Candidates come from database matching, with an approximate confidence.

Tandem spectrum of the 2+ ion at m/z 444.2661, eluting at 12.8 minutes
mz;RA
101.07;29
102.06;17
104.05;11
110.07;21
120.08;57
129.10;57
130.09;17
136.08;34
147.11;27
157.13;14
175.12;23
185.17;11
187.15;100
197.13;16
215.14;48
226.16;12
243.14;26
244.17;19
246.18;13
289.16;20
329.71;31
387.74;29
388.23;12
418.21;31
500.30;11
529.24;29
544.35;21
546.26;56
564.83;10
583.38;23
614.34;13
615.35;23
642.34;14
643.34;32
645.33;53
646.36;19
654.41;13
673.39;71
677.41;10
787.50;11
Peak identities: imm(Q) = 101.07; imm(E) = 102.06; y1-H2O = 129.10; y1-NH3 = 130.09; y1 = 147.11; a2 = 187.15; b2-H2O = 197.13; b2 = 215.14; y4++ = 244.17; y2 = 246.18; y5 = 544.35; b6 = 642.34; y6 = 673.39
Suggested sequence: TLEGQIVK
Certainty: 99%
Modifications: none; Formula: C39H70N10O13; Theoretical neutral mass: 886.5124 Da; Explained intensity: 41%; Bonds covered: 5 of 7; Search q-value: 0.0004; Species: Acididesulfobacillus acetoxydans; Order taken from the database: T1-L2, Q5-I6

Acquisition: Source organism: Acididesulfobacillus acetoxydans. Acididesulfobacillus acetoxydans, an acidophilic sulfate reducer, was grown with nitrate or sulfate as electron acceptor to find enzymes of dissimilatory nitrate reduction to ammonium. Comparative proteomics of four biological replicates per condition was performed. Sample conditions: strain: DSM 29876; material: cells; medium: anoxic basal medium with glycerol and yeast extract; time: mid-exponential phase; treatment: nitrate as electron acceptor (20 mM nitrate). Protein digestion was performed with trypsin. Measured on Orbitrap Exploris 480 (HCD).